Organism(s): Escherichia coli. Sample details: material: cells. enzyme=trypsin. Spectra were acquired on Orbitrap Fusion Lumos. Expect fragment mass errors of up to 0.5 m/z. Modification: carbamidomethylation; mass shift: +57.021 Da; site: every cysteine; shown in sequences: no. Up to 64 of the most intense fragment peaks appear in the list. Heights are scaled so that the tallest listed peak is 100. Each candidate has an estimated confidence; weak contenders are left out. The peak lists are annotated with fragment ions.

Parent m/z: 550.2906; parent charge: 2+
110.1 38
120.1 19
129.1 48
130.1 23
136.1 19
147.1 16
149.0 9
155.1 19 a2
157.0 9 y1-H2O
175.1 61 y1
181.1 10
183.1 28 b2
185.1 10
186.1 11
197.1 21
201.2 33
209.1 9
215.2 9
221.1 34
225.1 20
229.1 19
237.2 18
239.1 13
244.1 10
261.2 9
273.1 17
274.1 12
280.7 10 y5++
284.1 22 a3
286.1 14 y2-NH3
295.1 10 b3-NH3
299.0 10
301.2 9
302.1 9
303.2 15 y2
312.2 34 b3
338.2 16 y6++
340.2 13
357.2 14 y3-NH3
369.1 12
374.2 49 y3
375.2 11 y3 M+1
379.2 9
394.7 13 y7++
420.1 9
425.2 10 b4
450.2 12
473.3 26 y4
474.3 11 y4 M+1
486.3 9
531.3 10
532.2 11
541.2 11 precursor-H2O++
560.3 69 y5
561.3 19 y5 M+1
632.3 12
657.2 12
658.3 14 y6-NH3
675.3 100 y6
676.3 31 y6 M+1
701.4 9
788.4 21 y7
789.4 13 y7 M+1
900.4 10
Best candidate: [-17.0265]-QAELDSVAKR, probability 0.99
Calculated mass: 1098.5669 Da
Precursor error: -0.3 ppm
Matched intensity: 53%
Protein match: Uncharacterized protein YhiI (yhiI, P37626)
Residues whose order the peaks leave open: Q1-A2